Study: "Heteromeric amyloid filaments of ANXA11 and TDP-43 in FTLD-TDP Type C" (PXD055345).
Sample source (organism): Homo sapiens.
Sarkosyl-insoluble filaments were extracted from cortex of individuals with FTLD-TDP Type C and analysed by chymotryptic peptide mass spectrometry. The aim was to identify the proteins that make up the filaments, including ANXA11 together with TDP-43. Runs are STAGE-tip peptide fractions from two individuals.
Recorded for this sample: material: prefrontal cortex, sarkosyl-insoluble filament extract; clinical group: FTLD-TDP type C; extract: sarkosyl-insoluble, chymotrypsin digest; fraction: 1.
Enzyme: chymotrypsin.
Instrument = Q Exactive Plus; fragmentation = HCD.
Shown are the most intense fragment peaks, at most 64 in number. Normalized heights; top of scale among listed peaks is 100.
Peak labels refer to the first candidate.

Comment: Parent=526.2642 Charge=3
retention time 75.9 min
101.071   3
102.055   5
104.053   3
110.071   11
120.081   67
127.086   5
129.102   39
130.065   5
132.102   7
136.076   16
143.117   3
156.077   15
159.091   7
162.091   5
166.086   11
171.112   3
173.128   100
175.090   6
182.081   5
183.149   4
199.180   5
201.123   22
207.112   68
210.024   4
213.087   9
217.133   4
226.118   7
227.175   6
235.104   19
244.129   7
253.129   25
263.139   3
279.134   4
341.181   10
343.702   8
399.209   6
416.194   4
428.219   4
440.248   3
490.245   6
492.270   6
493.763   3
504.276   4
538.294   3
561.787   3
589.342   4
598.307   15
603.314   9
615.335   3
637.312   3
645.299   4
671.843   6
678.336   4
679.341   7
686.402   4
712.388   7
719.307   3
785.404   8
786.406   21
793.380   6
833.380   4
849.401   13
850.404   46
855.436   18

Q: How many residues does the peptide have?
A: Residue count: 13.

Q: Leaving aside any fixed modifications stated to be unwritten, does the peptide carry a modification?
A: No modification to report.

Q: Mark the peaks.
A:
156.077	y1
253.129	y2
416.194	y3
645.299	y5
855.436	y7
428.219	y7(2+)
492.270	y8(2+)
598.307	y10(2+)
399.209	y10(3+)
671.843	y11(2+)
235.104	b2
207.112	a2
341.181	int(PDK)
440.248	int(PITQ)
603.314	int(PITQY)
101.071	imm Q
110.071	imm H
120.081	imm F
136.076	imm Y

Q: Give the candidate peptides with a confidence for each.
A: SFFPDKPITQYPH
Estimated confidence: 0.99